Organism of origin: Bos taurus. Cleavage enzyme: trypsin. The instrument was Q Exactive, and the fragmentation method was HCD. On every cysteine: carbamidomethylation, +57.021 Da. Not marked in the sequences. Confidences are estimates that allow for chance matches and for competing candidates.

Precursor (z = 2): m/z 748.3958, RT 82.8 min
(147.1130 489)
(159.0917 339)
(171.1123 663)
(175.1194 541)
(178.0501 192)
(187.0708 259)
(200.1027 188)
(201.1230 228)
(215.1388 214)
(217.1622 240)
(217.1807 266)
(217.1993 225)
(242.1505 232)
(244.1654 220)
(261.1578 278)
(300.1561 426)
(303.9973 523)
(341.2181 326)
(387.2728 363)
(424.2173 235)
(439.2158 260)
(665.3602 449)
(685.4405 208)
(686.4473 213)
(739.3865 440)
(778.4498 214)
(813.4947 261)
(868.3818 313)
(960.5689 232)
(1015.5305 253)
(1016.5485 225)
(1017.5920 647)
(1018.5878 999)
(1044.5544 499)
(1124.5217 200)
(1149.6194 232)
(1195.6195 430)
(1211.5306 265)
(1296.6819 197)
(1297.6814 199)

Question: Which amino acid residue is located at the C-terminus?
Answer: Lysine, written K.

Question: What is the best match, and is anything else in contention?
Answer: QAFEEIILQYNK, 0.99

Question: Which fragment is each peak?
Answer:
y1 147.1130
b2 200.1027
y2 261.1578
y3 424.2173
y5 665.3602
precursor-H2O^2 739.3865
y6 778.4498
y9 1149.6194
y10 1296.6819
y10+i 1297.6814

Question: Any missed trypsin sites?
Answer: Zero missed sites.

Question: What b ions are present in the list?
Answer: b2.

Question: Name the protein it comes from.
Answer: Autophagy related 16 like 1 (ATG16L1, E1BGS8), residues 30 to 41.